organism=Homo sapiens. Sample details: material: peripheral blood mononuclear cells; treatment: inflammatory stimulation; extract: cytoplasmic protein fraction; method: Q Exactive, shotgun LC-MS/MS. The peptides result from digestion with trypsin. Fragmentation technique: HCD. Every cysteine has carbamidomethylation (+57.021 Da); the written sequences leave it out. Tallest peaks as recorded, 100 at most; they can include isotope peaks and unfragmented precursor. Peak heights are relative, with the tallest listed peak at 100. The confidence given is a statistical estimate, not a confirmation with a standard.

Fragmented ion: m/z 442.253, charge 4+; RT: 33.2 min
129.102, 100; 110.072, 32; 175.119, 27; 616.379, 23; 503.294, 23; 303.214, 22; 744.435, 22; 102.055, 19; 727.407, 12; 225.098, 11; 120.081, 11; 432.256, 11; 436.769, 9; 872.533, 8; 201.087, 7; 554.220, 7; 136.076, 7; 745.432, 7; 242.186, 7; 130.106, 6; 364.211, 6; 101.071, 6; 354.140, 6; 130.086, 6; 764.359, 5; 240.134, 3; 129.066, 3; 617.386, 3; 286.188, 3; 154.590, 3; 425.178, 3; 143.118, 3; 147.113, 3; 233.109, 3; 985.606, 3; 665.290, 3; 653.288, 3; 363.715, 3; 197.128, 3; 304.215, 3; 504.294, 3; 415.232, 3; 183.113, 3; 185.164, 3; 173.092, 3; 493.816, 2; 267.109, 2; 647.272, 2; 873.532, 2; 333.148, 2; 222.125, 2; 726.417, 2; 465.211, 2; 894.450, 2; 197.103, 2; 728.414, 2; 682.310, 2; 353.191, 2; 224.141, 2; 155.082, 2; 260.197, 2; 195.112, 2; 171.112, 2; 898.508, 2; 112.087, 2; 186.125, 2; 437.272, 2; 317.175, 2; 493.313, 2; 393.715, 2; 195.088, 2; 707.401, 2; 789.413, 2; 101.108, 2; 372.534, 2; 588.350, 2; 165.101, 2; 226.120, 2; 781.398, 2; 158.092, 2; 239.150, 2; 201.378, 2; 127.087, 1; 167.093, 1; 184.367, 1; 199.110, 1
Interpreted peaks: {"110.072": "H immonium", "175.119": "y1", "616.379": "y5", "503.294": "y4", "303.214": "y2", "744.435": "y6", "102.055": "E immonium", "727.407": "y6-NH3", "225.098": "internal SH", "432.256": "y3", "436.769": "y7²⁺", "872.533": "y7", "201.087": "internal EA", "242.186": "internal LK", "364.211": "y6-NH3²⁺", "101.071": "Q immonium", "354.140": "internal SHE", "764.359": "b7-NH3", "617.386": "y5 13C", "286.188": "y2-NH3", "425.178": "internal SHEA", "233.109": "b4-NH3²⁺", "985.606": "y8", "665.290": "b6-NH3", "363.715": "y6-H2O²⁺", "304.215": "y2 13C", "504.294": "y4 13C", "415.232": "y3-NH3", "173.092": "internal EA-CO", "267.109": "internal HE", "873.532": "y7 13C", "333.148": "b6-NH3²⁺", "726.417": "y6-H2O", "465.211": "b4-NH3", "197.103": "internal SH-CO", "728.414": "y6-NH3 13C", "682.310": "b6", "353.191": "b3", "112.087": "R-NH3 immonium", "437.272": "y7²⁺ 13C", "493.313": "y8²⁺", "707.401": "y12²⁺", "101.108": "a1", "158.092": "y1-NH3", "199.110": "b2-NH3"}
Possible identities: {"KSHEAEVLKQLAEKR": "99%"}
Modified residues: none; Monoisotopic mass: 1764.9846 Da; Intensity explained: 60%; Bond coverage: 10 of 14; Source protein: Stathmin (STMN1, P16949); Residues: 62-76; Precursor neutral mass: 1764.983 Da; Residues the ladder does not order: K1-H3, E4-E6